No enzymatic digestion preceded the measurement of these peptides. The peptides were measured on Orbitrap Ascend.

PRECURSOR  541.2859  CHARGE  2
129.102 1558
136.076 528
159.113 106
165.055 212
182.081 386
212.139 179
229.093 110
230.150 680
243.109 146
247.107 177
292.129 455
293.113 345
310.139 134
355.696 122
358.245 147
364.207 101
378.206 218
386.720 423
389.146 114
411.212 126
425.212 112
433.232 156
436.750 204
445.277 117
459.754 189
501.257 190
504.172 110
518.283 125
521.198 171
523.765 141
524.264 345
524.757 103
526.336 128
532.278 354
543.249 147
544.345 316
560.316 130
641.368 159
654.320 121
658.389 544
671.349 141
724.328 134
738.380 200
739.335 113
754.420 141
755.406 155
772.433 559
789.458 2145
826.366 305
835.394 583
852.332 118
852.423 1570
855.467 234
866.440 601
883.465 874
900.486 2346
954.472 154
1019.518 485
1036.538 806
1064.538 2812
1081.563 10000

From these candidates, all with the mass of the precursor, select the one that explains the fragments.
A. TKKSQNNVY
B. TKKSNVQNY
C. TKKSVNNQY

Option: C; peptide: TKKSVNNQY. Match counts for b and y ions: 7 for A, 8 for B and 12 for C.

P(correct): 0.99
Matched peaks: 182.081: y1 +Y, 310.139: y2 +Q, 724.328: y6, 852.423: y7 +K, 230.150: b2 +TK, 358.245: b3 +K, 445.277: b4 +S, 544.345: b5 +V, 658.389: b6 +N, 772.433: b7 +N, 386.720: b7²⁺, 900.486: b8 +Q, 292.129: y2-H2O, 293.113: y2-NH3, 521.198: y4-NH3, 835.394: y7-NH3, 212.139: b2-H2O, 526.336: b5-H2O, 641.368: b6-NH3, 754.420: b7-H2O, 755.406: b7-NH3, 378.206: b7-NH3²⁺, 883.465: b8-NH3, 532.278: parent-H2O²⁺, 1081.563: parent, 136.076: Imm-Y